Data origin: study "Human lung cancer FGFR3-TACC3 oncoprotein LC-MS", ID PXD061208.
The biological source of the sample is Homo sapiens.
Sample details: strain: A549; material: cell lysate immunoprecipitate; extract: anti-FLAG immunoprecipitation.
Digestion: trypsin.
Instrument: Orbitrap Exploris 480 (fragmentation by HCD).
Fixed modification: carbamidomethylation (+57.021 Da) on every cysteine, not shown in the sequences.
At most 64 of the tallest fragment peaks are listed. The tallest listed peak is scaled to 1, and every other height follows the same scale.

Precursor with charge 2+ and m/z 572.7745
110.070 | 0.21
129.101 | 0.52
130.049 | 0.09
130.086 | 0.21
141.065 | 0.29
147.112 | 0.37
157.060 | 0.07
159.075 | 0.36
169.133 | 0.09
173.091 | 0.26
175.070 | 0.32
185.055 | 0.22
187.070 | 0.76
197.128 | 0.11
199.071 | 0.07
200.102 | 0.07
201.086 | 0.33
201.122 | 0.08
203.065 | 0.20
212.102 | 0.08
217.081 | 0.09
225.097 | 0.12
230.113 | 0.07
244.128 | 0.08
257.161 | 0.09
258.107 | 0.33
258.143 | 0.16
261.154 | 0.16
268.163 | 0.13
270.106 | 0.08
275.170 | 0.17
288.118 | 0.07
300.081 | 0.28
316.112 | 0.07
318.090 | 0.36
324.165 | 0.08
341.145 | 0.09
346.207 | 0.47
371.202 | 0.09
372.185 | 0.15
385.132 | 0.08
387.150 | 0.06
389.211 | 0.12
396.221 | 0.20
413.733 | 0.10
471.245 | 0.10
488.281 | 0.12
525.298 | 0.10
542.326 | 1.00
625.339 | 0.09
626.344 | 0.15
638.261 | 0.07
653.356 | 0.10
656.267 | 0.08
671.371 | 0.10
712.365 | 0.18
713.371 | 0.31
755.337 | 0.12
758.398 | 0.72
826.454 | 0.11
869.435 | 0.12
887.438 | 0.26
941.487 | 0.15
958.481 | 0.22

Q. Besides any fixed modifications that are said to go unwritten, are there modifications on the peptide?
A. Nope.

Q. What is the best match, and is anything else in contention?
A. ADAESEPVAQK
ID confidence: 99%

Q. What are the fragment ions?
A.
129.101,y1-H2O
130.086,y1-NH3
147.112,y1
159.075,a2
169.133,int. PV-CO
173.091,int. AE-CO
187.070,b2
197.128,int. PV
199.071,int. ES-H2O
200.102,int. AQ
201.086,int. AE
217.081,int. ES
230.113,a3
257.161,y2-H2O
258.107,b3
258.143,y2-NH3
268.163,int. PVA
270.106,int. AES-H2O
275.170,y2
288.118,int. AES
316.112,int. DAE
346.207,y3
387.150,b4
396.221,int. PVAQ
525.298,y5-NH3
542.326,y5
653.356,y6-H2O
671.371,y6
758.398,y7
869.435,y8-H2O
887.438,y8
958.481,y9
Probable second peptide in the scan: DSDLSHVQNK [z=2] - b2 203.065, y2 261.154, b3 318.090, y3 389.211, y4 488.281, y5 625.339, y6 712.365